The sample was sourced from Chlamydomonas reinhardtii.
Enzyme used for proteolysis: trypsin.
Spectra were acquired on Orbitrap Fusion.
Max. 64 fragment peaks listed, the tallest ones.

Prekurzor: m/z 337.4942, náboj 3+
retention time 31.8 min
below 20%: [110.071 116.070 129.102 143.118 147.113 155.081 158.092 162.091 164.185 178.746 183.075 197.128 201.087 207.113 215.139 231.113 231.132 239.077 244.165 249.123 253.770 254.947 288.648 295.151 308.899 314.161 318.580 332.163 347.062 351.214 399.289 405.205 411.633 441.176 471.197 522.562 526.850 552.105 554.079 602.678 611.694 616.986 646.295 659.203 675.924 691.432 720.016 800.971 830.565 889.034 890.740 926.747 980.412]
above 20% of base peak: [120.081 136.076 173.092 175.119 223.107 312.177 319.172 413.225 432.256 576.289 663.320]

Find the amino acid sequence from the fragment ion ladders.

The 3+ precursor ion, m/z 337.4942, has neutral mass 1009.461 Da.

From a start of water plus a proton (19.018), the y ions read from the C-terminal end:
y1 175.119: +156.101 = R
y2 312.177: +137.058 = H
y3 413.225: +101.048 = T
y4 576.289: +163.064 = Y
y5 663.320: +87.031 = S
Between the last y ion and the whole peptide (MH+): 347.15 = an unread stretch

What the steps support is (347.15 Da)SYTHR; they leave the rest open.

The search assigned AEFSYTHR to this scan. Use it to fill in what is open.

347.15 Da is AEF, whose residues add up to 347.148.
Calculated mass 1009.462 Da; observed 1009.461 Da.

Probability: 0.99
Peak identities: 110.07 (immonium H); 120.08 (immonium F); 136.08 (immonium Y); 158.09 (y1-NH3); 173.09 (a2); 175.12 (y1); 183.08 (b2-H2O); 201.09 (b2); 288.65 (y4++); 295.15 (y2-NH3); 312.18 (y2); 332.16 (y5++); 413.23 (y3); 576.29 (y4); 646.30 (y5-NH3); 663.32 (y5)